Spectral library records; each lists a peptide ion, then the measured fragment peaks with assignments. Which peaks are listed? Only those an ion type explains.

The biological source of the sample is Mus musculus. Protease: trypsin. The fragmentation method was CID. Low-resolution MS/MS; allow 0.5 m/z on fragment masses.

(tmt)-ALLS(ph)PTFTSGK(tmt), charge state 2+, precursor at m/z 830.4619
(301.16, 18%) (b1),(376.20, 16%) (y1),(414.21, 24%) (b2)
(433.24, 9%) (y2),(518.24, 9%) (y8-H3PO4^2+),(520.28, 12%) (y3)
(527.34, 16%) (b3),(574.80, 7%) (y9-H3PO4^2+),(596.30, 95%) (b4-H3PO4)
(597.43, 7%) (b4-H3PO4 M+1),(621.41, 20%) (y4),(750.30, 8%) (y5-H2O)
(751.35, 10%) (y5-NH3),(768.34, 17%) (y5),(794.37, 10%) (b6-H3PO4)
(821.36, 51%) (parent-H2O^2+),(869.50, 14%) (y6),(966.50, 100%) (y7)
(1035.46, 18%) (y8-H3PO4),(1148.59, 31%) (y9-H3PO4),(1261.73, 15%) (y10-H3PO4)
(1359.64, 8%) (y10)
Chance of being right: 98%

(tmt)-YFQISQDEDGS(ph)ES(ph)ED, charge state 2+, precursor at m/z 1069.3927
(393.09, 7%) (b1),(540.20, 12%) (b2),(668.15, 28%) (b3)
(685.02, 15%) (y6-H3PO4),(686.14, 8%) (y6-H3PO4 M+1),(781.21, 100%) (b4)
(800.05, 17%) (y7-H3PO4),(801.14, 9%) (y7-H3PO4 M+1),(868.21, 20%) (b5)
(897.90, 11%) (y7),(929.17, 11%) (y8-H3PO4),(996.27, 34%) (b6)
(1027.10, 10%) (y8),(1043.97, 18%) (y9-H3PO4),(1044.92, 9%) (y9-H3PO4 M+1)
(1111.34, 14%) (b7),(1142.02, 21%) (y9),(1143.05, 17%) (y9 M+1)
(1172.00, 7%) (y10-H3PO4),(1240.34, 25%) (b8),(1259.07, 15%) (y11-H3PO4)
(1355.50, 11%) (b9),(1357.17, 48%) (y11),(1470.31, 6%) (y12)
Chance of being right: 99%

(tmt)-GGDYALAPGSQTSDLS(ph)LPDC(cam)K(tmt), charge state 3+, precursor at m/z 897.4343
(536.21, 11%) (y2),(651.16, 4%) (y3),(693.11, 3%) (b5)
(722.67, 4%) (y10^2+),(748.21, 68%) (y4),(749.24, 14%) (y4 M+1)
(806.24, 25%) (b6),(807.25, 10%) (b6 M+1),(832.14, 58%) (b15^2+)
(877.44, 100%) (b7),(922.98, 13%) (b17-H3PO4^2+),(1028.25, 17%) (y6)
(1029.25, 5%) (y6 M+1),(1031.30, 3%) (b9),(1043.43, 6%) (y7-H3PO4)
(1044.46, 3%) (y7-H3PO4 M+1),(1245.45, 4%) (y9-H3PO4),(1347.54, 3%) (b12)
Chance of being right: 85%
Not ruled out: (tmt)-GGDYALAPGSQTS(ph)DLSLPDC(cam)K(tmt) 10%